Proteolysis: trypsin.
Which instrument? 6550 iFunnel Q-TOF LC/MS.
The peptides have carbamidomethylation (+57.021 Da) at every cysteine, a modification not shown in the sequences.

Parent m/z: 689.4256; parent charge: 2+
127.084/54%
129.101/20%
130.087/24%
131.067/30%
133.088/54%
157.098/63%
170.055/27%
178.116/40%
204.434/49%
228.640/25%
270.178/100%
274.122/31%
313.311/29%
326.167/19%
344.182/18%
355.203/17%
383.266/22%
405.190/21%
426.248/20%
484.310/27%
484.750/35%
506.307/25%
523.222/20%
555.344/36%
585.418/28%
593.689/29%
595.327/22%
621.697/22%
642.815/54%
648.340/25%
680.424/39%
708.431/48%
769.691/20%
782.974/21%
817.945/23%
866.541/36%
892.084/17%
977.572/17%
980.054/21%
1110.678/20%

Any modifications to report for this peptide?
Yep: carbamylation on the N-terminus.

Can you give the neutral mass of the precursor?
Take the m/z, subtract 1.00728, multiply what remains by 2, and you get 1376.837 Da.

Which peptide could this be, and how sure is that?
[+43.0058]-ILLETLLLAAHK [fairly high]

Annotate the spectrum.
129.10,a1
130.09,y1-NH3
157.10,b1
270.18,b2
344.18,internal LET
355.20,y3
383.27,b3
426.25,y4
680.42,prec-H2O++
708.43,b6-H2O
866.54,y8
977.57,y9-H2O

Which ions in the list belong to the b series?
b1, b2 and b3.